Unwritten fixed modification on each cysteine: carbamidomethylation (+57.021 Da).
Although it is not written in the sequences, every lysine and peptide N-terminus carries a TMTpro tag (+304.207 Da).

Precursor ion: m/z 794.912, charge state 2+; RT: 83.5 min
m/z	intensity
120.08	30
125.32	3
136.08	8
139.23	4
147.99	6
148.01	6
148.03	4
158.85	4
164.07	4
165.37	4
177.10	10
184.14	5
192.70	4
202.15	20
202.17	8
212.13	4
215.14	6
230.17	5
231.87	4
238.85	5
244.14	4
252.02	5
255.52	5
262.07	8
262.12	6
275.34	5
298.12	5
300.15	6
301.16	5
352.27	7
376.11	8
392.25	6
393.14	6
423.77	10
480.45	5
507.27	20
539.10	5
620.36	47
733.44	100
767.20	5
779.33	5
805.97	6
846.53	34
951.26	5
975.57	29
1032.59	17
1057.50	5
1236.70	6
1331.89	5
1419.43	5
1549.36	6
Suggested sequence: SDLLLEGFNNY
Confidence in the match: secure
Modified residues: only the fixed ones; Monoisotopic mass: 1587.8105 Da; Matched intensity: 59%; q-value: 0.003; Source protein: Myosin-10 (Myh10, Q61879); Residues: 297-307; Peptide ends: one end was not made by the enzyme; Order not shown by the fragments: F8-Y11
Peaks accounted for:
b1: 392.25
b2: 507.27
b3: 620.36
b4: 733.44
b5: 846.53
b6: 975.57
b7: 1032.59
y1-H2O: 164.07
y3-NH3: 393.14
FN internal: 262.12
LEG internal: 300.15
F immonium: 120.08
Y immonium: 136.08

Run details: Taxonomy: Mus musculus. Sample details: strain: 3T3-L1; material: preadipocytes; method: TMTpro labelling, no fractionation. enzyme=trypsin. Which fragmentation method? HCD.